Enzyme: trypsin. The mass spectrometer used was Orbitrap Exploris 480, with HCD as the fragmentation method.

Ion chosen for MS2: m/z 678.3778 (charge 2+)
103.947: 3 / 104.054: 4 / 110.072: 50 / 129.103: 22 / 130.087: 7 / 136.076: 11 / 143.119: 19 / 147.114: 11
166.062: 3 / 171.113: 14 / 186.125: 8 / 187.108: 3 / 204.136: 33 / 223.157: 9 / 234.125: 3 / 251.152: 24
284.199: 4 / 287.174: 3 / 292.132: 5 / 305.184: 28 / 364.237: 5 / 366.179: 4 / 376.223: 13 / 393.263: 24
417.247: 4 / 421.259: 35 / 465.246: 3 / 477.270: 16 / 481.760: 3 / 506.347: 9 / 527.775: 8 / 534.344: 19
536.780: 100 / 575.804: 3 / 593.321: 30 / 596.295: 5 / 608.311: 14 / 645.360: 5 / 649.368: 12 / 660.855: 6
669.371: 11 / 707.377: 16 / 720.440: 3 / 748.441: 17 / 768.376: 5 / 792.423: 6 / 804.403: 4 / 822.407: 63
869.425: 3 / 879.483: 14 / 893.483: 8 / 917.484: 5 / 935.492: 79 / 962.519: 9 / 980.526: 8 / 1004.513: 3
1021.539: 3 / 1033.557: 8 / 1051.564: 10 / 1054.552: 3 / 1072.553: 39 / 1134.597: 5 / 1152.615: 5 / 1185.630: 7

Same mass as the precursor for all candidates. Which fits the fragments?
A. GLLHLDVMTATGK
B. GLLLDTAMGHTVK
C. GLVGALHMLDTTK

The answer is A.

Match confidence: 0.99
Labelled peaks:
- 147.11: y1
- 204.14: y2
- 305.18: y3
- 376.22: y4
- 477.27: y5
- 608.31: y6
- 707.38: y7
- 822.41: y8
- 935.49: y9
- 1072.55: y10
- 536.78: y10^2
- 1185.63: y11
- 593.32: y11^2
- 171.11: b2
- 284.20: b3
- 421.26: b4
- 534.34: b5
- 649.37: b6
- 748.44: b7
- 879.48: b8
- 980.53: b9
- 1051.56: b10
- 1152.62: b11
- 129.10: y1-18
- 130.09: y1-17
- 186.13: y2-18
- 187.11: y2-17
- 287.17: y3-18
- 804.40: y8-18
- 917.48: y9-18
- 527.78: y10-18^2
- 962.52: b9-18
- 481.76: b9-18^2
- 1033.56: b10-18
- 1134.60: b11-18
- 143.12: a2
- 393.26: a4
- 506.35: a5
- 720.44: a7
- 669.37: precursor-18^2
- 223.16: internal LH-28
- 251.15: internal LH
- 364.24: internal LLH
- 366.18: internal HLD
- 465.25: internal HLDV
- 104.05: imm(M)
- 110.07: imm(H)
Probably mixed in: AVYQTFLDAQAK, charge 2, m/z 677.86; its peaks: y4 417.25, y6 645.36, y8 893.48, y9 1021.54